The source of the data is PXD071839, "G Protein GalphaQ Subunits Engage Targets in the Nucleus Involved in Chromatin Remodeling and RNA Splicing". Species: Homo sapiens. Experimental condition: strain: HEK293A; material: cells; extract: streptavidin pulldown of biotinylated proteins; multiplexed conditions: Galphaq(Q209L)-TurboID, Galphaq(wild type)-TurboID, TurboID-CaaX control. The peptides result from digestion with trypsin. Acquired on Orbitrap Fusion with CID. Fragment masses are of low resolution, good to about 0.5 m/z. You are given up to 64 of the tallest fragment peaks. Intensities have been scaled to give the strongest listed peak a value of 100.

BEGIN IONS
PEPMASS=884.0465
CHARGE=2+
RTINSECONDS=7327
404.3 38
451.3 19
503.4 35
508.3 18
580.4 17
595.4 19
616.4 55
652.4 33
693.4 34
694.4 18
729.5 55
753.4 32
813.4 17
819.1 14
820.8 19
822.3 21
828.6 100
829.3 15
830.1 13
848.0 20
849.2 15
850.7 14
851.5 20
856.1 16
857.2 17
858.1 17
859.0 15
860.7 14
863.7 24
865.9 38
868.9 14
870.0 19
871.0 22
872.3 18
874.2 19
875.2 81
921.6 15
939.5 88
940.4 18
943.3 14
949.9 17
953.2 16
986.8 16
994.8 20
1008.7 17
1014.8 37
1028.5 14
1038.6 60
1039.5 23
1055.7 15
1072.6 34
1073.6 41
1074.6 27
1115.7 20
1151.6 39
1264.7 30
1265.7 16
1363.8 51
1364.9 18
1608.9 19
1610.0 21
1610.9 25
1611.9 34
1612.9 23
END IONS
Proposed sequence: [+304.2071]-VVLIVGETGSGK[+304.2071] - 99%
Modified residues: a TMTpro tag on the N-terminus and a TMTpro tag on K12 | Precursor mass error: -0.8 ppm | Intensity explained: 51% | Backbone bonds with an ion: 10 of 11 | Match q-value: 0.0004 | Protein match: 3'-5' RNA helicase YTHDC2 (YTHDC2, Q9H6S0) | Location: 211-222 | Protein's organism: Homo sapiens | Measured neutral mass: 1766.078 Da
Identified fragments: 404.3 is b1 | 451.3 is y1 | 503.4 is b2 | 508.3 is y2 | 595.4 is y3 | 616.4 is b3 | 652.4 is y4 | 729.5 is b4 | 753.4 is y5 | 828.6 is b5 | 875.2 is precursor-H2O++ | 939.5 is y7 | 940.4 is y7 iso1 | 1014.8 is b7 | 1038.6 is y8 | 1039.5 is y8 iso1 | 1115.7 is b8 | 1151.6 is y9 | 1264.7 is y10 | 1265.7 is y10 iso1 | 1363.8 is y11 | 1364.9 is y11 iso1